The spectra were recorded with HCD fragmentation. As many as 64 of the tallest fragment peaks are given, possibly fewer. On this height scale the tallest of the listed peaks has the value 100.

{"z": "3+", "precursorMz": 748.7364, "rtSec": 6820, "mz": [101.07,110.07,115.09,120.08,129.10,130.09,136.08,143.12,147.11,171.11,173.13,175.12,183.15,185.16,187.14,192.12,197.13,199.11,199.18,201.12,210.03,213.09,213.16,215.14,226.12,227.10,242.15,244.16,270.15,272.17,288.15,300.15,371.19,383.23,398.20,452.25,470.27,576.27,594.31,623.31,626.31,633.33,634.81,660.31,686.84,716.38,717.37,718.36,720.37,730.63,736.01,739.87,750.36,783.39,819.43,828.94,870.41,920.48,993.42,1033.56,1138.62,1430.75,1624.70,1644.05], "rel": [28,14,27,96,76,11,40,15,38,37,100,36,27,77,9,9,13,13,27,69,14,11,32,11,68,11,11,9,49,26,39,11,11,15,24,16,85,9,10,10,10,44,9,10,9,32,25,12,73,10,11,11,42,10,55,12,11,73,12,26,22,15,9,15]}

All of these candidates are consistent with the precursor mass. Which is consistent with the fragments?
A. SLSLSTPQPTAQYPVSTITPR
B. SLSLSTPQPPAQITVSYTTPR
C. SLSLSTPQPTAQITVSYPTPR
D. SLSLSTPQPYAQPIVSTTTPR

C - SLSLSTPQPTAQITVSYPTPR.

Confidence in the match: high, 99%
Interpreted peaks: 173.13: a_2 | 470.27: y_4 | 920.48: y_8 | 720.37: y_6 | 201.12: b_2 | 226.12: PQ internal | 819.43: y_7 | 270.15: b_3-H2O | 633.33: y_5 | 136.08: imm Y | 288.15: b_3 | 171.11: TP-CO internal | 175.12: y_1 | 101.07: imm Q | 272.17: y_2 | 1033.56: y_9 | 398.20: QPTA internal | 452.25: y_4-H2O | 1430.75: y_13 | 383.23: b_4-H2O | 199.11: TP internal | 197.13: IT-H2O internal | 215.14: IT internal | 242.15: QI internal | 623.31: PQPTAQ internal | 187.14: IT-CO internal